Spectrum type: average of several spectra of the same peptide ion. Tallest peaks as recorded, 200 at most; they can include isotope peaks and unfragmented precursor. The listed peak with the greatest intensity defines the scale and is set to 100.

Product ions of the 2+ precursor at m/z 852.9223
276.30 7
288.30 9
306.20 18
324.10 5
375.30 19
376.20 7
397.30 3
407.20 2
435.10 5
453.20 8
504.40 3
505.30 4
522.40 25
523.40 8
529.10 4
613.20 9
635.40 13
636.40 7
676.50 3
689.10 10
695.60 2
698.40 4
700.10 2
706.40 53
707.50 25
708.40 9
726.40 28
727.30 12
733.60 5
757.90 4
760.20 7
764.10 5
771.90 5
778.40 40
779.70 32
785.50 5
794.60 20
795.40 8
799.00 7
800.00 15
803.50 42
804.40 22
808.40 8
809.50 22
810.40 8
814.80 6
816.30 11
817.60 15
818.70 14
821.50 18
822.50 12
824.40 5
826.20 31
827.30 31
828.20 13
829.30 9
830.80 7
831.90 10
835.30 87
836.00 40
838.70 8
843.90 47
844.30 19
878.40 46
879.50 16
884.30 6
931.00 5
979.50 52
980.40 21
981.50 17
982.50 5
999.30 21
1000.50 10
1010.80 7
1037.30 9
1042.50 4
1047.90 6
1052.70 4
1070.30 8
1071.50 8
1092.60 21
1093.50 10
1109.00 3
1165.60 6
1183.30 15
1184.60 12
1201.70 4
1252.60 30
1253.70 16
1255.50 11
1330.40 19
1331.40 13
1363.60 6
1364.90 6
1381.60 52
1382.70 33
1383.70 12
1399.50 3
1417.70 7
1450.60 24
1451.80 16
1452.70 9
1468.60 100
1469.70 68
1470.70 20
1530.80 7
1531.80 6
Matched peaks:
m/z 288.30: y2 +LR
m/z 375.30: y3 +S
m/z 522.40: y4 +F
m/z 635.40: y5 +L
m/z 706.40: y6 +A
m/z 821.50: y7 +D
m/z 878.40: y8 +G
m/z 979.50: y9 +T
m/z 1092.60: y10 +L
m/z 1252.60: y11 +C(cam)
m/z 1381.60: y12 +E
m/z 1468.60: y13 +S
m/z 803.50: y14²⁺ +H
m/z 324.10: b3 +VHS
m/z 453.20: b4 +E
m/z 613.20: b5 +C(cam)
m/z 726.40: b6 +L
m/z 827.30: b7 +T
m/z 884.30: b8 +G
m/z 999.30: b9 +D
m/z 1070.30: b10 +A
m/z 1417.70: b13 +LFS
m/z 1530.80: b14 +L
m/z 505.30: y4-NH3
m/z 1363.60: y12-H2O
m/z 306.20: b3-H2O
m/z 435.10: b4-H2O
m/z 1165.60: b11-H2O
m/z 1399.50: b13-H2O
m/z 698.40: a6
m/z 1042.50: a10
m/z 843.90: parent-H2O²⁺
m/z 376.20: y3+i
m/z 523.40: y4+i
m/z 636.40: y5+i
m/z 707.50: y6+i
m/z 727.30: b6+i
m/z 822.50: y7+i
m/z 828.20: b7+i
m/z 879.50: y8+i
m/z 980.40: y9+i
m/z 1093.50: y10+i
m/z 1253.70: y11+i
m/z 1382.70: y12+i
m/z 1469.70: y13+i
m/z 1531.80: b14+i
Interpretation: VHSEC(cam)LTGDALFSLR (prob. 99%)
Elemental formula: C73H117N21O24S
Share of listed intensity explained: 56%
Protein: GTP cyclohydrolase-2 (ribA, P0A7I7)
Taxon: Escherichia coli
Residues the ladder does not order: none

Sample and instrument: This one is from Escherichia coli. Peptide fragmentation: CID. Expect fragment mass errors of up to 0.5 m/z.